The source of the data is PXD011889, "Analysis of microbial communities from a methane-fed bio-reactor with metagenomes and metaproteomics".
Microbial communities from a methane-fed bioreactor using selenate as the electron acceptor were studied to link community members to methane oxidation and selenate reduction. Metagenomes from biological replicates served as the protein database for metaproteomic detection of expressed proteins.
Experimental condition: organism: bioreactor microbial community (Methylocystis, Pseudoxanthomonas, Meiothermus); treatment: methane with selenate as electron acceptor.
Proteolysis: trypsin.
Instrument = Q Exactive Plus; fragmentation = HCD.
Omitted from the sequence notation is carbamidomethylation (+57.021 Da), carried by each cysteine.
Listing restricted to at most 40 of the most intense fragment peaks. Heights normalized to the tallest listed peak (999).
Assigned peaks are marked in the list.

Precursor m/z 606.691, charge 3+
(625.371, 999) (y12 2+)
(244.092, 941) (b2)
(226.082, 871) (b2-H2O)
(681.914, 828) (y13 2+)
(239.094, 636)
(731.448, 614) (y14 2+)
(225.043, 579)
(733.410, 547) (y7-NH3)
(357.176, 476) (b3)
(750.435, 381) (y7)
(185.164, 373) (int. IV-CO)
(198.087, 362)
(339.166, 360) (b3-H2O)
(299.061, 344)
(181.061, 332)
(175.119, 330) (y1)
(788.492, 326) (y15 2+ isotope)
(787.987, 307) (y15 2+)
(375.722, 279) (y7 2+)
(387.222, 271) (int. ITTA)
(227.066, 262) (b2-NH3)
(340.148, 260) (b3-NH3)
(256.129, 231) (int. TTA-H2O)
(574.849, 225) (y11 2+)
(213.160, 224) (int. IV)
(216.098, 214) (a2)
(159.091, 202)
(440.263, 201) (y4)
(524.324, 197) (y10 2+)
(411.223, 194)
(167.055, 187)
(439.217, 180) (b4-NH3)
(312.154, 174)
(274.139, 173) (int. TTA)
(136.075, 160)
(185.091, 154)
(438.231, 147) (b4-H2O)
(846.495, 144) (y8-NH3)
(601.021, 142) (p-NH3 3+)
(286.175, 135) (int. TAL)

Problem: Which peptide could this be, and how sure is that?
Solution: QDIVITTALIPGRPAPR
Estimated probability: 99%

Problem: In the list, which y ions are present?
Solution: y1, y4, y7, y10, y11, y12, y13, y14 and y15.

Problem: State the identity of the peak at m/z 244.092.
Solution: For m/z 244.092, the assignment is b2: the first 2 residues (QD), charge 1+.

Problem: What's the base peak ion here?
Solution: Ion: y12 2+. m/z: 625.371. Corresponds to the last 12 residues (TTALIPGRPAPR), charge 2+.